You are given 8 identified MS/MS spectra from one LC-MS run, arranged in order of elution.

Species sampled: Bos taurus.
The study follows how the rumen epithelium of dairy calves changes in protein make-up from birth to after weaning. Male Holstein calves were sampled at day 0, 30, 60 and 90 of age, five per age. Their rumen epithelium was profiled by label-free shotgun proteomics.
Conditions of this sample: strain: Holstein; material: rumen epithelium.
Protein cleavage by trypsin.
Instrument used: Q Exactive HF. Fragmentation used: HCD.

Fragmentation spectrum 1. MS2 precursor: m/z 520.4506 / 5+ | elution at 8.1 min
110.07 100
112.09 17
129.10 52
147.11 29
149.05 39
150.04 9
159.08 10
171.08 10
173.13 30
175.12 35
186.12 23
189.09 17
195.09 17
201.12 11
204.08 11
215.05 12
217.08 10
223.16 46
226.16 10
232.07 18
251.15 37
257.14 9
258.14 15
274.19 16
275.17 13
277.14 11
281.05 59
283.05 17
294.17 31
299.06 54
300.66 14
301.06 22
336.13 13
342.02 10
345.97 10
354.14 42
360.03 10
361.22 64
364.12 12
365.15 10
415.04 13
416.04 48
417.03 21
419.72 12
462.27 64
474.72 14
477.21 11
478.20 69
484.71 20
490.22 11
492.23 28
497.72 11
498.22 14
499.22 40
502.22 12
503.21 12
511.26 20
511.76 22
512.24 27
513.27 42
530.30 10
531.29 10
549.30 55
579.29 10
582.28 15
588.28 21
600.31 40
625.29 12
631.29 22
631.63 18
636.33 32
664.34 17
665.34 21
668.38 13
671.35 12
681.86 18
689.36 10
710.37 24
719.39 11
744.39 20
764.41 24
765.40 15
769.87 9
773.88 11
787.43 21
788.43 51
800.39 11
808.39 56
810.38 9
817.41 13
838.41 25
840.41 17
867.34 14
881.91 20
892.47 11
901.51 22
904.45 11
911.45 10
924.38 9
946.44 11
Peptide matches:
1) TDHPETGEGKPKPATSEEASSTSVR (confidence 0.99)
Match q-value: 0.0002
Protein: MICOS complex subunit MIC60 (IMMT, F1MXX0)
Measured neutral mass: 2597.217 Da
Peak assignments: imm H at 110.07, imm R-NH3 at 112.09, y1 at 175.12, a2 at 189.09, b2 at 217.08, y2 at 274.19, b3-H2O at 336.13, b3 at 354.14, y3 at 361.22, y4 at 462.27, y9-NH3^2 at 474.72, y5-H2O at 531.29, y5 at 549.30, b17^3 at 588.28, b18^3 at 631.29, y6 at 636.33, y7-H2O at 689.36, b15^2 at 773.88, b16-H2O^2 at 808.39, b16^2 at 817.41, b8 at 867.34, b17^2 at 881.91, b9 at 924.38, b18^2 at 946.44

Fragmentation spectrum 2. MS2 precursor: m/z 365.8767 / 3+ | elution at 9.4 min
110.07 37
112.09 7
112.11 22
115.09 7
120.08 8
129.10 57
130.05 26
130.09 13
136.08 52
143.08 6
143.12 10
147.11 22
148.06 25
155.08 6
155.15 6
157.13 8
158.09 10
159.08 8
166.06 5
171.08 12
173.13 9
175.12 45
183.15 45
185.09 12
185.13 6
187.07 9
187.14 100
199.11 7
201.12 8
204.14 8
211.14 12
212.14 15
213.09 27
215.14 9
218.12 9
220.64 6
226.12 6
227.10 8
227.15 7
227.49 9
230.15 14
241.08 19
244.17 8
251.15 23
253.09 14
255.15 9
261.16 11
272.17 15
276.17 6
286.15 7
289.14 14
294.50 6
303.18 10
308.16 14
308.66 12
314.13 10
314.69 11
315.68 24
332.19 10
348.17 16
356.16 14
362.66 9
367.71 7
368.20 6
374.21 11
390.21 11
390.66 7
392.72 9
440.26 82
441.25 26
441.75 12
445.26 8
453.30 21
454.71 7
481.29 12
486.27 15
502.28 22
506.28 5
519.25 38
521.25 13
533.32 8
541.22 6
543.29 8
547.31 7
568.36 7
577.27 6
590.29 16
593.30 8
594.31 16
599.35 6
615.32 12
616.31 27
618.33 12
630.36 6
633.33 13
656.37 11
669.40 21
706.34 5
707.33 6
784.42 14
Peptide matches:
1) TLPDTKPAPR (confidence 0.99)
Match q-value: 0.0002
Measured neutral mass: 1094.608 Da
Peak assignments: imm R-NH3 at 112.09, y1-NH3 at 158.09, y1 at 175.12, a2 at 187.14, b2 at 215.14, y4^2 at 220.64, y2-NH3 at 255.15, y2 at 272.17, y5-NH3^2 at 276.17, y8^3 at 294.50, int. PDT at 314.13, b7-H2O^2 at 368.20, y7^2 at 392.72, y4 at 440.26, y5 at 568.36, b6 at 656.37, y6 at 669.40, y7 at 784.42

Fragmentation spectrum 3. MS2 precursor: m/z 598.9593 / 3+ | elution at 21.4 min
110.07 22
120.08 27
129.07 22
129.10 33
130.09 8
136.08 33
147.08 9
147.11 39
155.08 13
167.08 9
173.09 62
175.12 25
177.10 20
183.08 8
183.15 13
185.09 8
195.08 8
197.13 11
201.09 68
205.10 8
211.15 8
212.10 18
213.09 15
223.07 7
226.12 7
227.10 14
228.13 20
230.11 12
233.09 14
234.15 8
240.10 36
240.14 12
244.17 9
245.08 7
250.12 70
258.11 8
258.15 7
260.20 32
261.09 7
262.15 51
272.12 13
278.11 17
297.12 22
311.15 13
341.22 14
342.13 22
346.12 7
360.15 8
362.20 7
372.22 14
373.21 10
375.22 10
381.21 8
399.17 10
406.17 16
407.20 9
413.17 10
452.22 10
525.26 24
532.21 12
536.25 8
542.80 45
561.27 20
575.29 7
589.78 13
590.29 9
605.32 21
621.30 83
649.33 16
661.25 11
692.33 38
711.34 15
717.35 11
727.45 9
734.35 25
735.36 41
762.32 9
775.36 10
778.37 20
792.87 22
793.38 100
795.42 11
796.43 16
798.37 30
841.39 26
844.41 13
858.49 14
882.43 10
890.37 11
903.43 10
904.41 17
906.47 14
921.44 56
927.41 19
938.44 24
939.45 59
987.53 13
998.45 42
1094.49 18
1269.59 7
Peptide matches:
1) IPDEVFRPSPEDHEK (confidence 0.90)
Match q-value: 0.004
Protein: Large ribosomal subunit protein uL30m (MRPL30, Q58DV5)
Measured neutral mass: 1793.856 Da
Peak assignments: imm H at 110.07, imm F at 120.08, y1-H2O at 129.10, y1-NH3 at 130.09, y1 at 147.11, a2 at 183.15, b2 at 211.15, y2-H2O at 258.15, y14^3 at 561.27, y10^2 at 621.30, y12^2 at 735.36, y13^2 at 792.87, y14^2 at 841.39

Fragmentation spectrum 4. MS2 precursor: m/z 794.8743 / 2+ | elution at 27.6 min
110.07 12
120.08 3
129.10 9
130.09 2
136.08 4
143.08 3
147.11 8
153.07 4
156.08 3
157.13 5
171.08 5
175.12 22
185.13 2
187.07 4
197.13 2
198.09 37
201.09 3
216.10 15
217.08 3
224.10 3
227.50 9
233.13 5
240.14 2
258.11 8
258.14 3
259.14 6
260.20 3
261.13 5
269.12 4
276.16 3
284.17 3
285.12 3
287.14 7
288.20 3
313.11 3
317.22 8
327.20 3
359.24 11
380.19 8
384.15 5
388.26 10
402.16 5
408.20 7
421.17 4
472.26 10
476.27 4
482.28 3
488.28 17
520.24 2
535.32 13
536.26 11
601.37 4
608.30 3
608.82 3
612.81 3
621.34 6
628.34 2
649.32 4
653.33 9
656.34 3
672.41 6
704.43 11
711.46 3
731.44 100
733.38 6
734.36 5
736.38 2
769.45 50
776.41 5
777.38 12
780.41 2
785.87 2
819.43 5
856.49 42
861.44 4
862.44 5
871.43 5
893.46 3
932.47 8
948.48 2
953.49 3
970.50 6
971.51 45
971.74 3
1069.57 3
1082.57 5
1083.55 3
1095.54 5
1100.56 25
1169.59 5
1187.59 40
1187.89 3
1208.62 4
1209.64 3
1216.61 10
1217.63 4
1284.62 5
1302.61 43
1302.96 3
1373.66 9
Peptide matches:
1) GSAADSEDSPAIEAIR (confidence 0.99)
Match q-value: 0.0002
Protein: Delta-aminolevulinic acid dehydratase (ALAD, Q58DK5)
Measured neutral mass: 1587.734 Da
Peak assignments: int. AA at 143.08, int. AI-CO at 157.13, y1 at 175.12, int. AI at 185.13, int. AD at 187.07, b3-H2O at 198.09, b3 at 216.10, int. SE at 217.08, int. AAD at 258.11, b4-H2O at 269.12, b4 at 287.14, y2 at 288.20, y3 at 359.24, b5-H2O at 384.15, b5 at 402.16, y4 at 488.28, y5 at 601.37, y6 at 672.41, y7 at 769.45, p-H2O^2 at 785.87, y8 at 856.49, y9 at 971.51, y10 at 1100.56, y11-H2O at 1169.59, y11 at 1187.59, y12-H2O at 1284.62, y12 at 1302.61, y13 at 1373.66

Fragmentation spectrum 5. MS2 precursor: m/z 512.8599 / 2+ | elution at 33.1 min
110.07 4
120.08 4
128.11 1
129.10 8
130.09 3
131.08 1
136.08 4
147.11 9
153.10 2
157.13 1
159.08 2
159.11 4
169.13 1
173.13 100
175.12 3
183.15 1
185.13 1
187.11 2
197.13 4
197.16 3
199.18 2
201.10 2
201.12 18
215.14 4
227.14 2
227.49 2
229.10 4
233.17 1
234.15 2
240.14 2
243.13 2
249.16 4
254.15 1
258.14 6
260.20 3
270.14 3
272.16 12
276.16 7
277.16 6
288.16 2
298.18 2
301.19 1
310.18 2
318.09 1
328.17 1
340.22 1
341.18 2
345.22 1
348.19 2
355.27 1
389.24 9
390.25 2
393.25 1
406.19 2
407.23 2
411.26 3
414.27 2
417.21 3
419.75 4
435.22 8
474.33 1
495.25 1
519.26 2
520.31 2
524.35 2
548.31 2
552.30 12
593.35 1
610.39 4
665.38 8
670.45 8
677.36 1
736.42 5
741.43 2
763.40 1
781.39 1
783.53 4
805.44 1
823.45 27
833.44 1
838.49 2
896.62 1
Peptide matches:
1) KLIPVTIIK (confidence 0.90)
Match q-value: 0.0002
Protein: ABI family member 3 binding protein (ABI3BP, A0AAA9SBL0)
Measured neutral mass: 1023.705 Da
Peak assignments: y1-H2O at 129.10, y1-NH3 at 130.09, y1 at 147.11, y2 at 260.20, b3 at 355.27, y4 at 474.33, y6 at 670.45, y7 at 783.53, y8 at 896.62
Probably co-isolated: SLSAIYLEK, charge 2, m/z 512.29; its peaks: b2 at 201.12, y2 at 276.16, b3 at 288.16, y3 at 389.24, y4 at 552.30, y5 at 665.38, y6 at 736.42, y7 at 823.45

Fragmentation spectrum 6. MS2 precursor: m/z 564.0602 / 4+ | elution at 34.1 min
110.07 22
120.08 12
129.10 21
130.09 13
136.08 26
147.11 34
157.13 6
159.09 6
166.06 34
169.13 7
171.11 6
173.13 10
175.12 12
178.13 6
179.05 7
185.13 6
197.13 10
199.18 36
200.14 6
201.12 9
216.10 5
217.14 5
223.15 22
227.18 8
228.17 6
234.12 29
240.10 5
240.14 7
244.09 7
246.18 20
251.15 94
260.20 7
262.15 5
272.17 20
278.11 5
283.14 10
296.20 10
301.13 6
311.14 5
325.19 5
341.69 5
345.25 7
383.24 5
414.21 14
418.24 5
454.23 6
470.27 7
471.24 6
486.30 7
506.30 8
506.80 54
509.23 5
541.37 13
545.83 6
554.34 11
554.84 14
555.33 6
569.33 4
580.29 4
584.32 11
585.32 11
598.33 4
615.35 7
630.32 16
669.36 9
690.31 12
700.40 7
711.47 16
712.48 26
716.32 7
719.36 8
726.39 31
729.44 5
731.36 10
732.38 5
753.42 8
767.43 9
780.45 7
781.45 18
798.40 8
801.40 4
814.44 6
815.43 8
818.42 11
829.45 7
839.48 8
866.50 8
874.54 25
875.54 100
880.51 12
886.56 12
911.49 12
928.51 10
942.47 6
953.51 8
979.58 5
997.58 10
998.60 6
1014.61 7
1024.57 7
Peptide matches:
1) IINEVKPTEIYNLGAQSHVK (confidence 0.99)
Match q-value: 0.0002
Protein: GDP-mannose 4,6 dehydratase (GMDS, A0AAA9TUZ6)
Measured neutral mass: 2252.212 Da
Peak assignments: imm H at 110.07, y1-H2O at 129.10, y1-NH3 at 130.09, imm Y at 136.08, y1 at 147.11, a2 at 199.18, b2 at 227.18, y2 at 246.18, y3 at 383.24, b4 at 470.27, b5 at 569.33, y5 at 598.33, y6 at 669.36, y7 at 726.39, y8 at 839.48, y9 at 953.51, b9 at 1024.57
Probably co-isolated: LHYGLPVVVK, charge 2, m/z 562.84; its peaks: b2 at 251.15, b3 at 414.21, b5 at 584.32, y7 at 711.47, b7 at 780.45, y8 at 874.54

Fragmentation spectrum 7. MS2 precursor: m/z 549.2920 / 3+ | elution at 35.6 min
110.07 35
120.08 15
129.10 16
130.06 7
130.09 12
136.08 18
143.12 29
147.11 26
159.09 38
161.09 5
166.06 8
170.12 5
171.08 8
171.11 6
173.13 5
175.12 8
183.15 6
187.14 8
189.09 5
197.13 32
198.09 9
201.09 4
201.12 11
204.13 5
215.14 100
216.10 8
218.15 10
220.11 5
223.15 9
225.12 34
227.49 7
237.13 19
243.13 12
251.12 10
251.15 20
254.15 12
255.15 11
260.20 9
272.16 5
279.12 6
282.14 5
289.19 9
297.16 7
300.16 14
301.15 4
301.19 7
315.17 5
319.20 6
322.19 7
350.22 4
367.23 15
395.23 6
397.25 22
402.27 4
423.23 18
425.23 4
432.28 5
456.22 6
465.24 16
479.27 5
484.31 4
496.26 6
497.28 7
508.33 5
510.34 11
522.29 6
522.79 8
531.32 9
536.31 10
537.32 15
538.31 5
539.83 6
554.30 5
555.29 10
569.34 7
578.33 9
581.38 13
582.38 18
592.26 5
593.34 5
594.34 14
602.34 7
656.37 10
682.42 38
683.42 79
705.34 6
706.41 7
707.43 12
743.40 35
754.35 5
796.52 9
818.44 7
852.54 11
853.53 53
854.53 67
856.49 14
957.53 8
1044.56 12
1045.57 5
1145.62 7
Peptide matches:
1) QSVWTSTISSHLATK (confidence 0.98)
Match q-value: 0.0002
Protein: Dihydropteridine reductase (QDPR, Q3T0Z7)
Measured neutral mass: 1644.854 Da
Peak assignments: imm H at 110.07, y1-H2O at 129.10, y1-NH3 at 130.09, y1 at 147.11, imm W at 159.09, b2-H2O at 198.09, b2 at 216.10, b3-H2O at 297.16, y3-H2O at 301.19, b3 at 315.17, y3 at 319.20, y4 at 432.28, y9^2 at 479.27, y10^2 at 522.79, y5 at 569.34, y6 at 656.37, y7 at 743.40, y8 at 856.49, y9 at 957.53, y10 at 1044.56, y11 at 1145.62

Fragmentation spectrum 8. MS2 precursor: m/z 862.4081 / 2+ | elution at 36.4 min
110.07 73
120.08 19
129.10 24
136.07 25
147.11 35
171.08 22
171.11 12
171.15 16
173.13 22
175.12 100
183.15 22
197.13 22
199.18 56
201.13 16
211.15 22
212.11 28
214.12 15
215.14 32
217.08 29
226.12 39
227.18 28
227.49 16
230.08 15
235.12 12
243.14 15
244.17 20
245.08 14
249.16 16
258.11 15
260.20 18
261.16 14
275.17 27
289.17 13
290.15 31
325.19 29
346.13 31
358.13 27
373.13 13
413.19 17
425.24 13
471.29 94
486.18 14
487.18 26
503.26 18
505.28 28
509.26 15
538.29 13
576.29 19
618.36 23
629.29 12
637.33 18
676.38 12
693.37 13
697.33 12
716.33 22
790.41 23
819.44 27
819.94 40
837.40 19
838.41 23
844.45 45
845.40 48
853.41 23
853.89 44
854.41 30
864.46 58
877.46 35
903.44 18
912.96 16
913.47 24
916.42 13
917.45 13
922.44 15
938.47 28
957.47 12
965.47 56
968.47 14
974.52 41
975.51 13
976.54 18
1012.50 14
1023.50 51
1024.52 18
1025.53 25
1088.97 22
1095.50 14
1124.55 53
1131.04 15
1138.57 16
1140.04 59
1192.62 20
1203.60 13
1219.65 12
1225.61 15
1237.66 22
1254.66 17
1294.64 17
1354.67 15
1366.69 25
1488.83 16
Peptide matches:
1) NDQELTSDALQQSFK (confidence 0.99)
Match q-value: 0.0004
Protein: Activating signal cointegrator 1 (TRIP4, Q2KIC4)
Measured neutral mass: 1722.802 Da
Peak assignments: imm F at 120.08, y1-H2O at 129.10, y1 at 147.11, b2 at 230.08, b3 at 358.13, b4 at 487.18, y9-H2O^2 at 503.26, y4 at 509.26, y5 at 637.33, p-H2O^2 at 853.41, p-NH3^2 at 853.89, y9 at 1023.50, y10 at 1124.55, y11-H2O at 1219.65, y11 at 1237.66, y12 at 1366.69